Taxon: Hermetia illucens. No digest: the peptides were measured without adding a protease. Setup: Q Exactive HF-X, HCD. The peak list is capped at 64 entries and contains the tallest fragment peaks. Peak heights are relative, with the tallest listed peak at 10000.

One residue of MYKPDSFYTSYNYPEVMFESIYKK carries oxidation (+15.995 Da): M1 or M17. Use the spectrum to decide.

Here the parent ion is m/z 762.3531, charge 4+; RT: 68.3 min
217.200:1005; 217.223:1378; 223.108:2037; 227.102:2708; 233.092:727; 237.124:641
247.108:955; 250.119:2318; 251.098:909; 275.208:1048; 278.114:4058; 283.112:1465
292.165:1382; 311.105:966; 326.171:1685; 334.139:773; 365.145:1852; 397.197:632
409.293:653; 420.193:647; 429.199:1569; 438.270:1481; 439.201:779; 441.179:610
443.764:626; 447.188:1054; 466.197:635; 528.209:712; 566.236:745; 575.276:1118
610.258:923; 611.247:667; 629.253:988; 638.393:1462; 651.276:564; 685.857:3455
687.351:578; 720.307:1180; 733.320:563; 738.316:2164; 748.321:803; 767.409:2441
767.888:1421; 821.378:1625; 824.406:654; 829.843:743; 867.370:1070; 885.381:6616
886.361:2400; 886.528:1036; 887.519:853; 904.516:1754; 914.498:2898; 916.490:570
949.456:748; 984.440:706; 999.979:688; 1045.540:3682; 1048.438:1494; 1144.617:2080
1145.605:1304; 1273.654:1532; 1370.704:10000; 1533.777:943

With the modification at M1, the peptide reads M(+15.99)YKPDSFYTSYNYPEVMFESIYKK. ion(s): b7 at 885.381, y8 at 1045.540 and y11 at 1370.704 | fits: M1 | does not fit: M17.

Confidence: 99%
Assignments: y2 (275.208), y3 (438.270), y5 (638.393), y7 (914.498), y8 (1045.540), y9 (1144.617), y10 (1273.654), y11 (1370.704), y11++ (685.857), y12 (1533.777), y13++ (824.406), y15++ (949.456), y16++ (999.979), b2 (311.105), b3 (439.201), b5 (651.276), b6 (738.316), b7 (885.381), b8 (1048.438), b2-CH4SO (247.108), b6-H2O (720.307), b7-CH4SO (821.378), b7-H2O (867.370), b8-CH4SO (984.440), b9-H2O++ (566.236), b10-NH3++ (610.258), b12-H2O++ (748.321), b13-H2O++ (829.843), a2 (283.112), PE internal (227.102), YN-CO internal (250.119), YN internal (278.114), YK internal (292.165), PEV internal (326.171), SYN internal (365.145), YNY internal (441.179), PDSF internal (447.188), TSYN internal (466.197), SYNY internal (528.209), PEVMFE internal (733.320)